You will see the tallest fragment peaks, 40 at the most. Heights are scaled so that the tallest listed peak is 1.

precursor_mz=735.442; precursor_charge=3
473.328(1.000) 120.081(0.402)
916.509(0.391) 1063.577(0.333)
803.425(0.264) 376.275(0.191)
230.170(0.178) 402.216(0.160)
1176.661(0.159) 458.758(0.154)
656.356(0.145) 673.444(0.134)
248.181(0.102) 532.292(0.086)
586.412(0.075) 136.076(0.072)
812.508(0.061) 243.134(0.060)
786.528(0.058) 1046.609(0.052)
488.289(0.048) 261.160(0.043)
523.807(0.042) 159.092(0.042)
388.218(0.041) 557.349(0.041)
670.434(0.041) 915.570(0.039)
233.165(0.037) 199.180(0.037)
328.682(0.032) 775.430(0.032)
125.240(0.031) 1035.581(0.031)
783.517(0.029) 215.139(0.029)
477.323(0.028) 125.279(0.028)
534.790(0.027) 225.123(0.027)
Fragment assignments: 376.28: y1+ +K[TMT6plex], 473.33: y2+ +P, 586.41: y3+ +L, 673.44: y4+ +S, 786.53: y5+ +L, 915.57: y6+ +E, 656.36: b4+, 803.43: b5+ +F, 916.51: b6+ +L, 1063.58: b7+ +F, 1176.66: b8+ +L, 775.43: a5+, 1035.58: a7+, 215.14: IE-CO internal, 225.12: IE-H2O internal, 233.17: FL-CO internal, 243.13: IE internal, 261.16: FL internal, 120.08: F immonium, 230.17: cleaved tag
Leading candidate: [TMT6plex]-PSQNFLFLIELSLPK[TMT6plex] (confidence 0.99)
Mods: a TMT 6/10/11-plex tag on the N-terminus and a TMT 6/10/11-plex tag on K15
Share of listed intensity explained: 76%
Bond coverage: 11 of 14
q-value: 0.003
From protein: Amine oxidase (aoc2, A0A8C4ZNQ1)
Position in protein: 177-191
Observed mass: 2203.304 Da
Stretches of unproven order: P1-N4

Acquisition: The sample was prepared from Gadus morhua. Experimental condition: material: liver. The proteins were cleaved with trypsin. The spectra come from Q Exactive, and fragmentation was by HCD.